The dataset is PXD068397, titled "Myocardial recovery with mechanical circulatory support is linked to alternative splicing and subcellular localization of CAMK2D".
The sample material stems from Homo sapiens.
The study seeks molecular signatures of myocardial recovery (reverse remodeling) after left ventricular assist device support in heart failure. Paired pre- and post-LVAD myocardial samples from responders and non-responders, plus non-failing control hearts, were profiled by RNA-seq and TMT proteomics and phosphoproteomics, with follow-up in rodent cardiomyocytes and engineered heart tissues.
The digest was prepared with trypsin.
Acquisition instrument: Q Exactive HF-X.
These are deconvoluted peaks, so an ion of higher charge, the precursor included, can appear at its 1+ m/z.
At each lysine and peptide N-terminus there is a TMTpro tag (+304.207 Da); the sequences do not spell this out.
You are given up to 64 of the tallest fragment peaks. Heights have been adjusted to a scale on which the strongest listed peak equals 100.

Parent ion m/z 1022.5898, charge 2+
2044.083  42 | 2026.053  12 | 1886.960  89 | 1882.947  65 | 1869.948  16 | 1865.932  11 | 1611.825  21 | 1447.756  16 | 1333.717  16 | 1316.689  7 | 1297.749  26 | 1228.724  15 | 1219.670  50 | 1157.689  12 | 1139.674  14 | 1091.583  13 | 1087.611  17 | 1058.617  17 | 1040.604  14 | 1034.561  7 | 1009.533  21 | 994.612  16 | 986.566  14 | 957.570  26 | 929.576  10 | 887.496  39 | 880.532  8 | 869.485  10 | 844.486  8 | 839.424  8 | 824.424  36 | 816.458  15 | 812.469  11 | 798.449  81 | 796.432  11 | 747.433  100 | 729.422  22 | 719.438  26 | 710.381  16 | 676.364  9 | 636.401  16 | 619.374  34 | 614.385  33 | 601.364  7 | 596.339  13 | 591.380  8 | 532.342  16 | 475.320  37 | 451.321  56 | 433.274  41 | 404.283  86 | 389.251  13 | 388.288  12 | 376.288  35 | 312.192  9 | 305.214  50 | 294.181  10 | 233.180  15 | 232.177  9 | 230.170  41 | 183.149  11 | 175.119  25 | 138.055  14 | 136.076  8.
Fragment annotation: 451.321 y(1); 614.385 y(2); 816.458 y(3); 887.496 y(4); 986.566 y(5); 1087.611 y(6); 1297.749 y(8); 404.283 b(1); 475.320 b(2); 532.342 b(3); 619.374 b(4); 747.433 b(5); 844.486 b(6); 957.570 b(7); 1058.617 b(8); 1157.689 b(9); 1228.724 b(10); 798.449 y(3)-18; 869.485 y(4)-18; 601.364 b(4)-18; 729.422 b(5)-18; 1040.604 b(8)-18; 1139.674 b(9)-18; 376.288 a(1); 591.380 a(4); 719.438 a(5); 929.576 a(7); 294.181 int PIT-18; 312.192 int PIT; 136.076 Y immonium; 305.214 whole tag
Sequences that fit: {"VAGSQPITVAW[Oxidation]YK": 0.90}
Modifications: oxidation on W11 | Formula: C83[13C]14H152N18[15N]4O25 | Precursor mass error: +0.0 ppm | Backbone bonds with an ion: 12 of 12 | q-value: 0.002 | Source protein: Titin (TTN, Q8WZ42) | Protein's organism: Homo sapiens | Precursor neutral mass: 2043.165 Da